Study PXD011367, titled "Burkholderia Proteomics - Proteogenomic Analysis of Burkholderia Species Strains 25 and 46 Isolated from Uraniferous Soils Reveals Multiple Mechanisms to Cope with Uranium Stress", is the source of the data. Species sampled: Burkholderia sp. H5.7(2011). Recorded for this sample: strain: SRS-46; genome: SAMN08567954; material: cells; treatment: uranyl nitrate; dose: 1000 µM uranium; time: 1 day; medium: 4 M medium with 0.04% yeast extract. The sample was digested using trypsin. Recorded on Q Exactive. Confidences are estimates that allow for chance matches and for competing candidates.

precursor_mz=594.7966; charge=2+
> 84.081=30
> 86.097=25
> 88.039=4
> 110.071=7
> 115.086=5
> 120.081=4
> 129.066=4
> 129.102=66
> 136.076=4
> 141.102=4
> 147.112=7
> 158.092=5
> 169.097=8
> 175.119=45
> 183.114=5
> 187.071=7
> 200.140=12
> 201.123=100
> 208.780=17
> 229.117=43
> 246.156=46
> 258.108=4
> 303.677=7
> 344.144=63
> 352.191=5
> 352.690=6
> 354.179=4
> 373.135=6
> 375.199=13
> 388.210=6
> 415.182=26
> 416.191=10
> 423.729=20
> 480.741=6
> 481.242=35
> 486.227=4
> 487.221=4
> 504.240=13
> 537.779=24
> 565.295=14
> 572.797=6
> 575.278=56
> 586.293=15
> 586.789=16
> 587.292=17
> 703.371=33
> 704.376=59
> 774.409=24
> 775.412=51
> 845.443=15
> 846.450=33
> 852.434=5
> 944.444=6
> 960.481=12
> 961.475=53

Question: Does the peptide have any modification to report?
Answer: The answer is no.

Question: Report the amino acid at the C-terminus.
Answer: R = arginine.

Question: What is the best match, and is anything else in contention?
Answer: DLDAAKAEEAR (99%)

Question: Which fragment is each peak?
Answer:
y1	175.119
y2	246.156
y3	375.199
y4	504.240
y5	575.278
y6	703.371
y6++	352.191
y7	774.409
y8	845.443
y9	960.481
y9++	480.741
b2	229.117
b3	344.144
b4	415.182
y1-NH3	158.092
y4-H2O	486.227
a1	88.039
a2	201.123
DA internal	187.071
AK internal	200.140
DAA internal	258.108
immonium K-NH3	84.081
immonium L/I	86.097